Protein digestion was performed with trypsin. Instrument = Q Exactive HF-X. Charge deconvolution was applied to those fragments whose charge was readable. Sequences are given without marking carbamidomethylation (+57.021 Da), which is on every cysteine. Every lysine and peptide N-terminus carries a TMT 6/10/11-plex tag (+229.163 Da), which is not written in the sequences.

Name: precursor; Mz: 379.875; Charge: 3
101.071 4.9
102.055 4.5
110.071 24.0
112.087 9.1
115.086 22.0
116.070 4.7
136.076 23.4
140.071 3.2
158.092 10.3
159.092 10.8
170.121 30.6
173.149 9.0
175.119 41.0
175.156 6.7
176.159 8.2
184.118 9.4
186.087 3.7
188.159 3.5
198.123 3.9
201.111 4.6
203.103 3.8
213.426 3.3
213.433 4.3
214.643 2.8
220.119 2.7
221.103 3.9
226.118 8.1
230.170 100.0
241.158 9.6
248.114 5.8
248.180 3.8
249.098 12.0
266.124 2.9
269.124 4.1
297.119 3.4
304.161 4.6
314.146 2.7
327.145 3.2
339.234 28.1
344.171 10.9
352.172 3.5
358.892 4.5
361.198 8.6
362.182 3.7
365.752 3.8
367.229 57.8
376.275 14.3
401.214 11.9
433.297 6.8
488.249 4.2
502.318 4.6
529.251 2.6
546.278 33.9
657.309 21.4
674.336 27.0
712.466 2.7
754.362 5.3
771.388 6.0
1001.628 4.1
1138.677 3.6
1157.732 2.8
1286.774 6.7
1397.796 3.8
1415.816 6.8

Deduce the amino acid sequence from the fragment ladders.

Precursor m/z = 379.875, charge = 3+, neutral mass = 1136.603 Da.

Here is the y series, read from the C-terminus and starting from water plus a proton (19.018):
y1 175.119: +156.101 = R
y2 361.198: +186.079 = W
y4 546.278: +185.080 = a gap (could be A + N, or G + Q, in either order)
y5 674.336: +128.058 = Q
y6 771.388: +97.052 = P
Taking the last y ion from MH+ leaves 366.22 = H with the terminal +229.16

Sequence with mass gaps: HPQ{185.080}WR.

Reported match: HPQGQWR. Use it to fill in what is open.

185.080: GQ, 185.080 by calculation
Whole peptide: calculated 1136.604 Da, measured 1136.603.

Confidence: confident
Fragment ions: 101.071 immonium Q; 110.071 immonium H; 112.087 immonium R-NH3; 158.092 y1-NH3; 159.092 immonium W; 175.119 y1; 184.118 b1 2+; 186.087 int QG; 198.123 int PQ-CO; 226.118 int PQ; 230.170 whole tag; 314.146 int QGQ; 339.234 a1; 344.171 y2-NH3; 361.198 y2; 367.229 b1; 529.251 y4-NH3; 546.278 y4; 657.309 y5-NH3; 674.336 y5; 754.362 y6-NH3; 771.388 y6